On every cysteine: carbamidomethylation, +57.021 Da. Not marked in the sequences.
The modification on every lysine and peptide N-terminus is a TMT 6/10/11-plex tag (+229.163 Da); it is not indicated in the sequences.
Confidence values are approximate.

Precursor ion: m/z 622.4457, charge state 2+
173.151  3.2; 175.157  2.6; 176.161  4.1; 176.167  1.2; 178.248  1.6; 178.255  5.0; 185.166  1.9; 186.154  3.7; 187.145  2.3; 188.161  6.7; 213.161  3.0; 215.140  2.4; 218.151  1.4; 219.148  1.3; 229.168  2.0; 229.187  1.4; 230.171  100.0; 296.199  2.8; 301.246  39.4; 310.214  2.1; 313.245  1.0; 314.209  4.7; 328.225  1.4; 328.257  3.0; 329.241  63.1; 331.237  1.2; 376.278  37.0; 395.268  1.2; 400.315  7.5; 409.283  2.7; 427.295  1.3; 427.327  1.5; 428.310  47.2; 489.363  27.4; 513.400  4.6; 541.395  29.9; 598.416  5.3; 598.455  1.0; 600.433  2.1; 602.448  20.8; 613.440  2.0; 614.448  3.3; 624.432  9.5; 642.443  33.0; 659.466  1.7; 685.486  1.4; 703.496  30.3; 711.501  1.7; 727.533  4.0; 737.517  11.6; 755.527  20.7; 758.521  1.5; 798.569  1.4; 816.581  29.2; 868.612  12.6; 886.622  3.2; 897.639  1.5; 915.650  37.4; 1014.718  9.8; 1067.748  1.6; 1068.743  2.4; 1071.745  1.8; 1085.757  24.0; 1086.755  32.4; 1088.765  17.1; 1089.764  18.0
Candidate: VVLTLLK
Confidence: almost certain, 99%
Modified residues: only the fixed ones | Formula: C54[13C]8H112N10[15N]2O13 | Error: +7.0 ppm | Bond coverage: 6 of 6 | Species: Desulfitobacterium hafniense | Stretches of unproven order: none
What each peak is:
- 185.17: internal VL-CO
- 187.15: internal LT-CO
- 213.16: internal VL
- 215.14: internal LT
- 230.17: tag ion
- 296.20: internal VLT-H2O
- 301.25: a1
- 310.21: internal LTL-H2O
- 314.21: internal VLT
- 328.23: internal LTL
- 329.24: b1
- 376.28: y1
- 400.32: a2
- 427.30: internal VLTL
- 428.31: b2
- 489.36: y2
- 513.40: a3
- 541.40: b3
- 602.45: y3
- 613.44: prec-H2O(2+)
- 614.45: a4
- 624.43: b4-H2O
- 642.44: b4
- 685.49: y4-H2O
- 703.50: y4
- 727.53: a5
- 737.52: b5-H2O
- 755.53: b5
- 798.57: y5-H2O
- 816.58: y5
- 868.61: b6
- 897.64: y6-H2O
- 915.65: y6

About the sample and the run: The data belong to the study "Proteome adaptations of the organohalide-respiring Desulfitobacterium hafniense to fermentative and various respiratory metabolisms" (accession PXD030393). Material from Desulfitobacterium hafniense DCB-2 was analysed. Experimental condition: strain: DCB-2; material: cells; extract: OFF-Gel peptide fraction; fraction: 12. Digestion protease: trypsin. The fragmentation method was HCD, and the measurements were made on Orbitrap Fusion Lumos.